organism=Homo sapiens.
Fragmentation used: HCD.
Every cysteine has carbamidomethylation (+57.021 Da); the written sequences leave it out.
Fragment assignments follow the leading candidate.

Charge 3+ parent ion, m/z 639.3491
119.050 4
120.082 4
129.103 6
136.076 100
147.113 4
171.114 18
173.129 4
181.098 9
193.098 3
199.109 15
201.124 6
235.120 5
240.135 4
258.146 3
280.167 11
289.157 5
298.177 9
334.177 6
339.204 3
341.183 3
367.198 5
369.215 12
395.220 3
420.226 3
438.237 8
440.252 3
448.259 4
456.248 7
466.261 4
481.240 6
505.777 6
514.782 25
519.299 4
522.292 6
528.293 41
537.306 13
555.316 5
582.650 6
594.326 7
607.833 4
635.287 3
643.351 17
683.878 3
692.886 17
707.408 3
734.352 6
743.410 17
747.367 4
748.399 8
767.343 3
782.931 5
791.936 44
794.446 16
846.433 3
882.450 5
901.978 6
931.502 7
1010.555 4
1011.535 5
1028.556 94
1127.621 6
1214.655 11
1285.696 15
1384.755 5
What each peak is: 147.113: y1 +K, 367.198: y3 +GY, 481.240: y4 +N, 594.326: y5 +I, 707.408: y6 +I, 794.446: y7 +S, 931.502: y8 +H, 1028.556: y9 +P, 514.782: y9^2+, 1127.621: y10 +V, 1214.655: y11 +S, 607.833: y11^2+, 1285.696: y12 +A, 643.351: y12^2+, 1384.755: y13 +V, 692.886: y13^2+, 743.410: y14^2+ +T, 791.936: y15^2+ +P, 528.293: y15^3+, 582.650: y16^3+ +Y, 901.978: y17^2+ +G, 171.114: b2 +IG, 334.177: b3 +Y, 129.103: y1-18, 289.157: y5-17^2+, 1010.555: y9-18, 1011.535: y9-17, 505.777: y9-18^2+, 555.316: y10-18^2+, 683.878: y13-18^2+, 782.931: y15-18^2+, 173.129: internal TV-28, 181.098: internal PT-18, 199.109: internal PT, 201.124: internal TV, 235.120: internal PH, 240.135: internal VAS-18, 258.146: internal VAS, 280.167: internal PTV-18, 298.177: internal PTV, 369.215: internal PTVA, 456.248: internal PTVAS, 136.076: imm Y
What it could be:
  IGYPTVASVPHSIINGYK, 0.99
Modified residues: none
Explained intensity: 86%
Backbone bonds with an ion: 16 of 17
Protein's organism: Homo sapiens
Observed mass: 1915.025 Da